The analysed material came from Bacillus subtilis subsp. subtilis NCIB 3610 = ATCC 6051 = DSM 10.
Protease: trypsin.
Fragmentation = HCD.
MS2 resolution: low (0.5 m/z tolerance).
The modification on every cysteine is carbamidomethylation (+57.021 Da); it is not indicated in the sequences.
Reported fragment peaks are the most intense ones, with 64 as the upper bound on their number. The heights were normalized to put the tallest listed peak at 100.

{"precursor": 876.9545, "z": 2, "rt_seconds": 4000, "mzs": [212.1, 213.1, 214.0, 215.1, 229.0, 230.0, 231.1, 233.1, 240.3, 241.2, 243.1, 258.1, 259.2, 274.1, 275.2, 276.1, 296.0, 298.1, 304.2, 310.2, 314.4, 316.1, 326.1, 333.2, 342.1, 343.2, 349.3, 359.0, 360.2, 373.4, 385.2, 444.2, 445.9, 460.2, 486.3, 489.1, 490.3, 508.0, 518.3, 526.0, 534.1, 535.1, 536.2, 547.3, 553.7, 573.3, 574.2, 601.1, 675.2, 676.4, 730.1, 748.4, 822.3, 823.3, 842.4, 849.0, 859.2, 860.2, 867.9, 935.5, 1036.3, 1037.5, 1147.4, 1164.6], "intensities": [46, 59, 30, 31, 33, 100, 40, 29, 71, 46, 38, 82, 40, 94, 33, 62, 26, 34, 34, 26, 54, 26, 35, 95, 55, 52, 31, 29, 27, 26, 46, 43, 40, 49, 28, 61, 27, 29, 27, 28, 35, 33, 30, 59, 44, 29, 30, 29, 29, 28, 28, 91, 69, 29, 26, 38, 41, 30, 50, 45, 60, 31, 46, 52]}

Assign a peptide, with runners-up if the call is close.
QEPSFQTLFQTIWK (very strong)

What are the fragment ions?
mz,ion
230.0,a2
333.2,y2
748.4,y12++
258.1,b2
822.3,y6
547.3,y4
1164.6,y9
867.9,p-H2O++
935.5,y7
823.3,y6 isotope
316.1,y2-NH3